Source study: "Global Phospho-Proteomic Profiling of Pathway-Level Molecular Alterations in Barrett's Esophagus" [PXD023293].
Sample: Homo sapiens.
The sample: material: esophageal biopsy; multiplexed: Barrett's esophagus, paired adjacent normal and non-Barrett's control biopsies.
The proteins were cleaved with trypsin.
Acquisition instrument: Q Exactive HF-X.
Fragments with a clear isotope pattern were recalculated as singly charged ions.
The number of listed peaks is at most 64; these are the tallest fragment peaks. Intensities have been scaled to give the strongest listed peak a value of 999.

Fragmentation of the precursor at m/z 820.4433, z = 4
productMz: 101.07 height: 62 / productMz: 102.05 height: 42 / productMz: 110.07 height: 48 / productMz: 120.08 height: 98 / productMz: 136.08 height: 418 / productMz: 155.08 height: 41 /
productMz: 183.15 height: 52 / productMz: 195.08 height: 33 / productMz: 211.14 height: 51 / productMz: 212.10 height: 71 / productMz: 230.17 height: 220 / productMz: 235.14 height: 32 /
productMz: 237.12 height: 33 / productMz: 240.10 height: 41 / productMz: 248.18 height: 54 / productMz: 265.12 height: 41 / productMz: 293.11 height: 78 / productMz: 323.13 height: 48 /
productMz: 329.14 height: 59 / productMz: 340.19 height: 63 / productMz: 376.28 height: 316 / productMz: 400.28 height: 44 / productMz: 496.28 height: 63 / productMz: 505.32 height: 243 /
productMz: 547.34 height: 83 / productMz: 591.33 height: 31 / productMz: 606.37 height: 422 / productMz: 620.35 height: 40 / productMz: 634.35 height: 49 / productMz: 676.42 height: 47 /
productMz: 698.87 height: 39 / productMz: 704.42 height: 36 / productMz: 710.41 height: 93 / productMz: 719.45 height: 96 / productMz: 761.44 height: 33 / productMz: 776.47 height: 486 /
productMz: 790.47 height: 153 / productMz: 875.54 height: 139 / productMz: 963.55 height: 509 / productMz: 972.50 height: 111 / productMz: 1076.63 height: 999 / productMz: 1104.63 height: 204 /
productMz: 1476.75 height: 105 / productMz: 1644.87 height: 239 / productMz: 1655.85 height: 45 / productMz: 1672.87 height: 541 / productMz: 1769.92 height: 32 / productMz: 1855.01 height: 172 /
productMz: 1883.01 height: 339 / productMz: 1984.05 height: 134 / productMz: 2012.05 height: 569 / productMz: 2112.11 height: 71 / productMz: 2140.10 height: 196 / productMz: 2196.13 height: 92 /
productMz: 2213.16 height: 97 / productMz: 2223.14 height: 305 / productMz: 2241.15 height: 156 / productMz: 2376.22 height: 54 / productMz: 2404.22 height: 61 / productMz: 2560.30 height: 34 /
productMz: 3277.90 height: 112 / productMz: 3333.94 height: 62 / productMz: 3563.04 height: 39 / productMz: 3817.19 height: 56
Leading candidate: [+229.1629]-GLFYFDNSFRPVPLEQTYVGITEK[+229.1629], 99%
Mods: a TMT 6/10/11-plex tag on the N-terminus and a TMT 6/10/11-plex tag on K24; Calculated monoisotopic mass: 3277.7429 Da; Error: +0.4 ppm; Share of listed intensity explained: 67%; Cleavages seen: 17 of 23; Source protein: U5 small nuclear ribonucleoprotein 200 kDa helicase (SNRNP200, O75643); Taxon: Homo sapiens; Order not fixed by the main ion series: G1-L2, F5-D6, N7-R10, P11-V12
Interpreted peaks: 2012.05 b15 | 1672.87 b12 | 776.47 y5 | 606.37 y3 | 136.08 imm Y | 1883.01 b14 | 376.28 y1 | 2223.14 b17-18 | 505.32 y2 | 1644.87 a12 | 230.17 cleaved tag | 2140.10 b16 | 1855.01 a14 | 2241.15 b17 | 875.54 y6 | 1984.05 a15 | 972.50 b6 | 1476.75 b10 | 120.08 imm F | 2213.16 a17 | 719.45 y4 | 710.41 b4 | 547.34 b3 | 2112.11 a16 | 340.19 PLE internal | 101.07 imm Q | 2404.22 b18 | 2376.22 a18 | 183.15 PL-28 internal | 211.14 PL internal | 1655.85 b12-17 | 400.28 b2 | 102.05 imm E | 265.12 TY internal | 2560.30 b20 | 237.12 TY-28 internal | 1769.92 b13